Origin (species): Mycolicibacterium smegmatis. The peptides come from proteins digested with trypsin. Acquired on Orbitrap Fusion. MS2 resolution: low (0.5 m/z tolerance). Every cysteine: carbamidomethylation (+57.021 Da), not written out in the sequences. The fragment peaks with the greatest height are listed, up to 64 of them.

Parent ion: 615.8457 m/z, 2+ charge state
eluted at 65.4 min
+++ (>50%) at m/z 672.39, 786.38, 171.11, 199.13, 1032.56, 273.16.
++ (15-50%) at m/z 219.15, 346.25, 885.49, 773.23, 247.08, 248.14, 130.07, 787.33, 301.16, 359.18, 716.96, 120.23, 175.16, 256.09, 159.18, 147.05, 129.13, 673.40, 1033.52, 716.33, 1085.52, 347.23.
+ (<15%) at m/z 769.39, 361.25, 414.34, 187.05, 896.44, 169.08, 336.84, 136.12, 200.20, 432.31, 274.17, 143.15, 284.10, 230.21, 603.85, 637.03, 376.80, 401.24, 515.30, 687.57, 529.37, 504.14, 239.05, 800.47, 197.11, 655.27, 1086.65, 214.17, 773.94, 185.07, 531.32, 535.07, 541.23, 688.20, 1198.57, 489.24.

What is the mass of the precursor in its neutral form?
Take the m/z, subtract 1.00728, multiply what remains by 2, and you get 1229.677 Da.

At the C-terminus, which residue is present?
Arginine (R)

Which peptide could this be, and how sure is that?
VVFVNPTDIAR 0.99

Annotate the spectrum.
y_1+ at 175.16, y_3+ at 359.18, y_6+ at 672.39, y_6++ at 336.84, y_7+ at 786.38, y_8+ at 885.49, y_9+ at 1032.56, b_2+ at 199.13, b_3+ at 346.25, y_7-NH3+ at 769.39, b_5-H2O+ at 541.23, a_2+ at 171.11, a_5+ at 531.32, Imm-F at 120.23, y_6+ isotope at 673.40, y_7+ isotope at 787.33, y_9+ isotope at 1033.52

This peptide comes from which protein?
Oxidoreductase alpha (Molybdopterin) subunit (MSMEI_4549, I7FQI9), residues 687 to 697; number of other genes with the same peptide: 1.